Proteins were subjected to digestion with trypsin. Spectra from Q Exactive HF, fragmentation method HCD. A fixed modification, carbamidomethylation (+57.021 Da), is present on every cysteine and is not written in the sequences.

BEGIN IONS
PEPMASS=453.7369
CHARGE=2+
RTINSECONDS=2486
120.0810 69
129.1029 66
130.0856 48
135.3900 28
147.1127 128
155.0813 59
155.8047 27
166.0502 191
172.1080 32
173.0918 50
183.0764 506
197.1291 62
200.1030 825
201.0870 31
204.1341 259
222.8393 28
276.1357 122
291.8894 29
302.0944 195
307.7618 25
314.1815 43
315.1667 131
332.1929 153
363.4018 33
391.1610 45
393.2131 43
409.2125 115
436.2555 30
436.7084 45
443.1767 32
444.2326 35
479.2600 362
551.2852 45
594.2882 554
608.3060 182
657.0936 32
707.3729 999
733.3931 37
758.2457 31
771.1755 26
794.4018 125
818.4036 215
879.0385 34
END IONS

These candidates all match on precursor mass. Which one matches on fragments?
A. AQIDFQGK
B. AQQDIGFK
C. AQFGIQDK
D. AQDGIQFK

A, peptide AQIDFQGK.

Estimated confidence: 99%
Matched peaks: [(707.37, "y6"), (200.10, "b2"), (594.29, "y5"), (183.08, "b2-NH3"), (479.26, "y4"), (204.13, "y2"), (818.40, "y7-NH3"), (332.19, "y3"), (315.17, "y3-NH3"), (147.11, "y1"), (276.14, "int. FQ"), (409.21, "y7-H2O++"), (120.08, "imm F"), (129.10, "y1-H2O"), (130.09, "y1-NH3"), (391.16, "int. DFQ"), (314.18, "y3-H2O"), (172.11, "a2")]